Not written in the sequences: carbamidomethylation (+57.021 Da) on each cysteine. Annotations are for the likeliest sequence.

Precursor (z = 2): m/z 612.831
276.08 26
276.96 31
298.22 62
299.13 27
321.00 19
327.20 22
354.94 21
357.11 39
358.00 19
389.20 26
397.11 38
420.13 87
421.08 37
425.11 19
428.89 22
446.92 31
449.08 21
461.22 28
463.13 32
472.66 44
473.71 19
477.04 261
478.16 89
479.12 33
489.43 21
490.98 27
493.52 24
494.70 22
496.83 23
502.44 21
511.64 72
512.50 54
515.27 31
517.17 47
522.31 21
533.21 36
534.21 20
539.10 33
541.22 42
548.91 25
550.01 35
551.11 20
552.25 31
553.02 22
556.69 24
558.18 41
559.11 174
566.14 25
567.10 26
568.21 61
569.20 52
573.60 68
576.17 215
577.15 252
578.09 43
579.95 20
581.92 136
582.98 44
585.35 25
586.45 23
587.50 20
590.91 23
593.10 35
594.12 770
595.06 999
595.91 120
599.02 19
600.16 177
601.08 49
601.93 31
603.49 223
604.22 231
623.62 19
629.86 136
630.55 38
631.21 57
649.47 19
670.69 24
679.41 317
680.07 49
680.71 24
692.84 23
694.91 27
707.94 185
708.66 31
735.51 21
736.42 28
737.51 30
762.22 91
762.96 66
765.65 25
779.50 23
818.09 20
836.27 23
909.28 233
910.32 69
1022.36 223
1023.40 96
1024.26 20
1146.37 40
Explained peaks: y2 276.08 | y3 389.20 | y5 631.21 | y6 762.22 | y7 909.28 | y8 1022.36 | b4 463.13 | b5 594.12 | b7 836.27 | b5-H2O 576.17 | precursor-H2O^2 603.49 | y7 isotope 910.32 | y8 isotope 1023.40
Putative IDs:
1. TTLFMELIEK [high]
PTMs: none | Chemical formula: C56H93N11O17S | Calculated monoisotopic mass: 1223.6472 Da | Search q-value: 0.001 | Protein match: Uncharacterized protein (KP509_26G047300, A0A8T2RKF7) | Taxon: Ceratopteris richardii | Stretches of unproven order: E6-L7, E9-K10

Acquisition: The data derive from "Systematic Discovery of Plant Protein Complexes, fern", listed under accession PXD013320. Taxon: Ceratopteris richardii. Conditions of this sample: run type: fraction series; material: frond extract; extract: native extract, size exclusion chromatography. Digested with trypsin. Recorded on Orbitrap Fusion. Fragment masses are of low resolution, good to about 0.5 m/z.